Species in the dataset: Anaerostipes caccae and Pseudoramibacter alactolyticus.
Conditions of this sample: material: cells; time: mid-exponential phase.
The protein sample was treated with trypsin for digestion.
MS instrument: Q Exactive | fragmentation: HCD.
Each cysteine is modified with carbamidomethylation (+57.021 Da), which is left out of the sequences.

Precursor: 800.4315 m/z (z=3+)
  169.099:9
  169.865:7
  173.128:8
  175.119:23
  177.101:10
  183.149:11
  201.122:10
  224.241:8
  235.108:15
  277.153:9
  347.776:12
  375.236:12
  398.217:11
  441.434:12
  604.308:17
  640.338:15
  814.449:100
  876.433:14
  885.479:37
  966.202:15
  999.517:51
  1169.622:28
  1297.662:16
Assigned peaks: 169.099 -> internal AP, 173.128 -> internal LS-CO, 175.119 -> y1, 201.122 -> internal LS, 375.236 -> y3, 604.308 -> y5, 640.338 -> y12-H2O²⁺, 814.449 -> y7, 876.433 -> b9, 885.479 -> y8, 999.517 -> y9, 1169.622 -> y11, 1297.662 -> y12
Call: LGGFEAFGPILQGLNAPINDLSR (strong, 90%)
Chemical formula: C109H171N29O32
Precursor mass error: +3.4 ppm
Share of listed intensity explained: 75%
Bond coverage: 9 of 22
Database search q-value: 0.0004
Residues whose order the peaks leave open: L1-P9, G13-L14, P17-I18, N19-D20, L21-S22